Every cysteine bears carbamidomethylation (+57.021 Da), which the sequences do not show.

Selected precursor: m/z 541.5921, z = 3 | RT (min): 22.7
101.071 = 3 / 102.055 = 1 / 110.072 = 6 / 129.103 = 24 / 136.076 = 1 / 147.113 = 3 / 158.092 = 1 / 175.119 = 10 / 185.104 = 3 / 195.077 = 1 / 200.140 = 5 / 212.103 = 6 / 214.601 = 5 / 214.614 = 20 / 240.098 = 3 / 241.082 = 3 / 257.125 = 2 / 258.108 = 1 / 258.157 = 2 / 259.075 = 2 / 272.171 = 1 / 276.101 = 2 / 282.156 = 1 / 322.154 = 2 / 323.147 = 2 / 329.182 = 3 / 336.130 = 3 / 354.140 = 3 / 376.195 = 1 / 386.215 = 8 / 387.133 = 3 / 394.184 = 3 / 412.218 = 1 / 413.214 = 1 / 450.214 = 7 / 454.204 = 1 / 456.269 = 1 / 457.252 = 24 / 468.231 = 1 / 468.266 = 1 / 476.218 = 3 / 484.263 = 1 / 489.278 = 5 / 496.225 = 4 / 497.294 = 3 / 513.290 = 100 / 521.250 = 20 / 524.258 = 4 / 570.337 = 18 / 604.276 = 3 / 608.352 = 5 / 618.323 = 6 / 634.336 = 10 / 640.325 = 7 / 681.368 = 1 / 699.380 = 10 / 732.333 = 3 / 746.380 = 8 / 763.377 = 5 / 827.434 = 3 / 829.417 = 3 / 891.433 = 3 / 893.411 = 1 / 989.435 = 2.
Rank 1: AKEM(ox)QQQELAQM(ox)R 0.99
Modified residues: oxidation on M4 and oxidation on M12; Formula: C64H111N21O24S2; Intensity explained: 36%; Neutral mass: 1621.754 Da; Stretches of unproven order: A1-K2
Peak annotations:
101.071 = 3 [Q immonium] / 102.055 = 1 [E immonium] / 110.072 = 6 [?] / 129.103 = 24 [?] / 136.076 = 1 [?] / 147.113 = 3 [?] / 158.092 = 1 [y1-NH3] / 175.119 = 10 [y1] / 185.104 = 3 [?] / 195.077 = 1 [?] / 200.140 = 5 [b2] / 212.103 = 6 [?] / 214.601 = 5 [?] / 214.614 = 20 [?] / 240.098 = 3 [?] / 241.082 = 3 [?] / 257.125 = 2 [?] / 258.108 = 1 [?] / 258.157 = 2 [y2-CH4SO] / 259.075 = 2 [?] / 272.171 = 1 [?] / 276.101 = 2 [?] / 282.156 = 1 [?] / 322.154 = 2 [y2] / 323.147 = 2 [?] / 329.182 = 3 [b3] / 336.130 = 3 [?] / 354.140 = 3 [?] / 376.195 = 1 [?] / 386.215 = 8 [y3-CH4SO] / 387.133 = 3 [?] / 394.184 = 3 [?] / 412.218 = 1 [b4-CH4SO] / 413.214 = 1 [?] / 450.214 = 7 [y3] / 454.204 = 1 [?] / 456.269 = 1 [?] / 457.252 = 24 [y4-CH4SO] / 468.231 = 1 [?] / 468.266 = 1 [?] / 476.218 = 3 [b4] / 484.263 = 1 [?] / 489.278 = 5 [?] / 496.225 = 4 [?] / 497.294 = 3 [?] / 513.290 = 100 [?] / 521.250 = 20 [y4] / 524.258 = 4 [?] / 570.337 = 18 [y5-CH4SO] / 604.276 = 3 [b5] / 608.352 = 5 [?] / 618.323 = 6 [?] / 634.336 = 10 [y5] / 640.325 = 7 [?] / 681.368 = 1 [?] / 699.380 = 10 [y6-CH4SO] / 732.333 = 3 [b6] / 746.380 = 8 [?] / 763.377 = 5 [y6] / 827.434 = 3 [y7-CH4SO] / 829.417 = 3 [?] / 891.433 = 3 [y7] / 893.411 = 1 [?] / 989.435 = 2 [b8].

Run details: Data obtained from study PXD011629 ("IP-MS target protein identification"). Sample details: material: SDS-PAGE gel band of immunoprecipitate; treatment: immunoprecipitation with monoclonal antibody; extract: antibody pull-down, in-gel digest. Protease for the digest: trypsin. For these spectra the fragmentation method was HCD.